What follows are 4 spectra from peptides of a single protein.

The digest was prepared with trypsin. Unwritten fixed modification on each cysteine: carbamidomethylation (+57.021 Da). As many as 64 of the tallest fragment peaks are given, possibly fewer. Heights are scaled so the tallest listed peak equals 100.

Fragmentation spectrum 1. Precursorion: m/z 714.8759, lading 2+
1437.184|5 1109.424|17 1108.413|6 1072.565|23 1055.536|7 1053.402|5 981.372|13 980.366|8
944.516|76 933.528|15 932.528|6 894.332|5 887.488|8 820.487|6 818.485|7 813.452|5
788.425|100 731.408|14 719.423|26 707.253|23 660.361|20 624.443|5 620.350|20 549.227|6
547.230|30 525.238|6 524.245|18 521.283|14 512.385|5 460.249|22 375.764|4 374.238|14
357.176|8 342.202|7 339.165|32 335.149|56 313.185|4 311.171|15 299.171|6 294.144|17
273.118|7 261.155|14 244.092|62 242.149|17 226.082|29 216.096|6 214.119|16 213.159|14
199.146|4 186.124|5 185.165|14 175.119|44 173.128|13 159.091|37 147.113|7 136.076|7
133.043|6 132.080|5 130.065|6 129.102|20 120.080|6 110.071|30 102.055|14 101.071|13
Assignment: ENLQGVGASIGIDR [99%]
Ions assigned:
788.425 y(8)
944.516 y(10)
244.092 b(2)
175.119 y(1)
339.165 b(3)-H2O
226.082 b(2)-H2O
1072.565 y(11)
460.249 y(4)
660.361 y(6)
524.245 b(5)-H2O
242.149 LQ internal
214.119 GVG internal
731.408 y(7)
102.055 a(1)
101.071 Imm-Q
357.176 b(3)
887.488 y(9)
1055.536 y(11)-NH3
273.118 y(2)-NH3
299.171 LQG internal
216.096 a(2)
525.238 b(5)-NH3

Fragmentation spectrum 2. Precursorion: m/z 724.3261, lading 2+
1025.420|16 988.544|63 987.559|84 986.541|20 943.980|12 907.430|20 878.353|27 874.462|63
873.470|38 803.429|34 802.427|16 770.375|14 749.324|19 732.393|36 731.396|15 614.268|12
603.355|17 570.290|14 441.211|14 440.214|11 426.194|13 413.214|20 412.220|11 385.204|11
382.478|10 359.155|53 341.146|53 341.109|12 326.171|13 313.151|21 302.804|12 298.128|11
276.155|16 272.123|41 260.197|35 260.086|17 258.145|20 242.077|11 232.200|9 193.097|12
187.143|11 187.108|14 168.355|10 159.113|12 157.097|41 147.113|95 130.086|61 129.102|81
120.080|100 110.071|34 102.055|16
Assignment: (pyro)-QNDLSHAEFFEK [99%]
Ions assigned:
120.080 Imm-F
147.113 y(1)
129.102 y(1)-H2O
130.086 y(1)-NH3
110.071 Imm-H
878.353 b(8)
258.145 y(2)-H2O
907.430 y(7)
749.324 b(7)
1025.420 b(9)
276.155 y(2)
102.055 Imm-E
570.290 y(4)
770.375 y(6)
341.109 b(3)

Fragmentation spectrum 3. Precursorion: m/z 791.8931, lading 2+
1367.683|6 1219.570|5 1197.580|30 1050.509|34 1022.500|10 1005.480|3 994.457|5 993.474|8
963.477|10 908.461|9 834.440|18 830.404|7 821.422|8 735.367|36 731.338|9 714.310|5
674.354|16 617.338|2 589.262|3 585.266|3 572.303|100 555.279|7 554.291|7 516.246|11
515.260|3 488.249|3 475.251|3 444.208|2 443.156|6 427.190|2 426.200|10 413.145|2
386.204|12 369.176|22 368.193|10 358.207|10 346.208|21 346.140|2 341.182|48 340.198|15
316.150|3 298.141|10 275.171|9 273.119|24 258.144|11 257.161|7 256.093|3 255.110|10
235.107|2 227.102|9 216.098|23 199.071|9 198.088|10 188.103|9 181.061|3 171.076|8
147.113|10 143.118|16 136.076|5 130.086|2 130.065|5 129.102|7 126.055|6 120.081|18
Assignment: QSGIFSEVYPEAQK [99%]
Ions assigned:
572.303 y(5)
735.367 y(6)
1050.509 y(9)
1197.580 y(10)
273.119 b(3)
216.098 b(2)
369.176 b(4)-NH3
346.208 y(3)
120.081 Imm-F
834.440 y(7)
386.204 b(4)
516.246 b(5)-NH3
258.144 y(2)-NH3
368.193 b(4)-H2O
426.200 PEAQ internal
963.477 y(8)
255.110 b(3)-H2O
198.088 b(2)-H2O
298.141 PEA internal
358.207 a(4)
147.113 y(1)
199.071 b(2)-NH3
227.102 PE internal
275.171 y(2)
188.103 a(2)
731.338 b(7)-H2O
993.474 b(9)-H2O
257.161 y(2)-H2O
830.404 b(8)-H2O
554.291 y(5)-H2O
555.279 y(5)-NH3
129.102 y(1)-H2O
1367.683 y(12)
1219.570 b(11)-H2O
136.076 Imm-Y
994.457 b(9)-NH3
515.260 b(5)-H2O
256.093 b(3)-NH3
475.251 y(4)
316.150 SEV internal
130.086 y(1)-NH3
235.107 FS internal

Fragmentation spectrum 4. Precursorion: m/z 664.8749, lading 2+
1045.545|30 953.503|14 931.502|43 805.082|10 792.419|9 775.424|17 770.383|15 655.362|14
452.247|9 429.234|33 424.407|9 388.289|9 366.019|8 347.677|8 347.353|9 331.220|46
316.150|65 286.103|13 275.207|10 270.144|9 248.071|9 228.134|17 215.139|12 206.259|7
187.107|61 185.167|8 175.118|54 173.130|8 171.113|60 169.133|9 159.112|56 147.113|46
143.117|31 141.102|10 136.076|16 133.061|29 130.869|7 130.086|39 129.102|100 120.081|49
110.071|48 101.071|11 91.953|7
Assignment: IGLNGVEEELKK [99%]
Ions assigned:
129.102 y(1)-H2O
171.113 b(2)
147.113 y(1)
931.502 y(8)
130.086 y(1)-NH3
429.234 y(7)-NH3++
143.117 a(2)
1045.545 y(9)
775.424 y(6)
275.207 y(2)
388.289 y(3)

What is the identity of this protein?
Histidine--tRNA ligase (hisS, P56455, Helicobacter pylori).

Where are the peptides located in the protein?
IGLNGVEEELKK (191-202), QNDLSHAEFFEK (222-233), ENLQGVGASIGIDR (315-328), QSGIFSEVYPEAQK (370-383).

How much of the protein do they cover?
Residue count: 52 covered of 442 total (12%).